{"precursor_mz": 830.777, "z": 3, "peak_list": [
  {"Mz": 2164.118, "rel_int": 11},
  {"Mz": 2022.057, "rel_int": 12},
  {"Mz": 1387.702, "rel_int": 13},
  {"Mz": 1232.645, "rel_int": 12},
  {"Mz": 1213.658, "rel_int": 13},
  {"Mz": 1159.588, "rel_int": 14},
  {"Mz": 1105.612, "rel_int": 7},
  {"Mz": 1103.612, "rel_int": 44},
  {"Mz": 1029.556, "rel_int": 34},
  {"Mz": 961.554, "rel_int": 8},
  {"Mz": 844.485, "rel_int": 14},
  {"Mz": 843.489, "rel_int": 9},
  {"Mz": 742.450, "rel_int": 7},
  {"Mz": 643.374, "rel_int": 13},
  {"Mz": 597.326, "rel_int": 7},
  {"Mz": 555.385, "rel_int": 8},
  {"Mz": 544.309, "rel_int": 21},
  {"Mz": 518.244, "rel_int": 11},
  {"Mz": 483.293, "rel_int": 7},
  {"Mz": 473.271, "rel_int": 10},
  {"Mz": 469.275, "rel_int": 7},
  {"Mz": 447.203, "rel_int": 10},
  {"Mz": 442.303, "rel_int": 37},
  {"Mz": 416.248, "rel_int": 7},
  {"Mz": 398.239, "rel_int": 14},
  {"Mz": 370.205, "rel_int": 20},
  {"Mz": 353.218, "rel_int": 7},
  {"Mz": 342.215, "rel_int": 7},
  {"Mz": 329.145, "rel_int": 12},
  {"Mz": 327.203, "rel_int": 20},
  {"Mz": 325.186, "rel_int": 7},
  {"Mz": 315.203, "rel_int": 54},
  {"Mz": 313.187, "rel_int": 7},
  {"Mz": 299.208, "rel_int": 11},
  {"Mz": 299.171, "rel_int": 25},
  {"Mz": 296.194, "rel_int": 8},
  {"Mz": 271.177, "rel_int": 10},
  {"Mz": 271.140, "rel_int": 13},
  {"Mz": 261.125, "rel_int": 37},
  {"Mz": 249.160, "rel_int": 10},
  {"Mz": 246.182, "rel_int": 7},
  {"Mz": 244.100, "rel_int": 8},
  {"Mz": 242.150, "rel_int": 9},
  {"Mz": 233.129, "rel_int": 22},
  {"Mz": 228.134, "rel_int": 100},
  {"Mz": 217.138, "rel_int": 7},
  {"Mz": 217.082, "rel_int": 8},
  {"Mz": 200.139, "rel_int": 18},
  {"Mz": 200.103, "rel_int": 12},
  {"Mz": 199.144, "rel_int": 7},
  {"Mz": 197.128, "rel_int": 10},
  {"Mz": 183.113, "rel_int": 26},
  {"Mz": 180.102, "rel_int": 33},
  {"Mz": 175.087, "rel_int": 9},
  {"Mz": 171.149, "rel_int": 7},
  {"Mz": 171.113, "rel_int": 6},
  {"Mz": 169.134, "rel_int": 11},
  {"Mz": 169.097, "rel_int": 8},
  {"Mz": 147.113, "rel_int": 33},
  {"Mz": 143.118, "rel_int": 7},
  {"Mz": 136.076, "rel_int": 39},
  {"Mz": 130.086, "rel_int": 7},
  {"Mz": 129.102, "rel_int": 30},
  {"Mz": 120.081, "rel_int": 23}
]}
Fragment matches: 147.113 (y1) | 315.203 (y3) | 416.248 (y4) | 473.271 (y5) | 544.309 (y6) | 643.374 (y7) | 742.450 (y8) | 843.489 (y9) | 1103.612 (y11) | 1232.645 (y12) | 2022.057 (y20) | 2164.118 (y22) | 228.134 (b3) | 327.203 (b4) | 398.239 (b5) | 469.275 (b6) | 597.326 (b8) | 1159.588 (b13) | 1387.702 (b15) | 129.102 (y1-18) | 130.086 (y1-17) | 313.187 (y7-18^2) | 200.139 (a3) | 299.208 (a4) | 143.118 (int AV-28) | 169.097 (int PA) | 171.113 (int AV) | 171.149 (int VV-28) | 199.144 (int VV) | 200.103 (int AAG) | 233.129 (int PY-28) | 242.150 (int VAA) | 261.125 (int PY) | 271.140 (int AAGA) | 299.171 (int VAAG) | 136.076 (Y immonium)
Candidate: GAVVAAGAIVVNDVEPYTVVAGTPAK with a sodium ion in place of a proton (+21.982 Da) (unlocalised), strong, 90%
Protein match: 2,3,4,5-tetrahydropyridine-2,6-dicarboxylate N-acetyltransferase (dapH, O34981); Organism: Bacillus subtilis; Neutral mass: 2489.309 Da

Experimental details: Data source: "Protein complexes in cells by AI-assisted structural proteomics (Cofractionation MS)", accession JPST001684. Taxonomy: Bacillus subtilis subsp. subtilis str. 168. Recorded for this sample: strain: 168. Enzyme: trypsin. The data come from Q Exactive.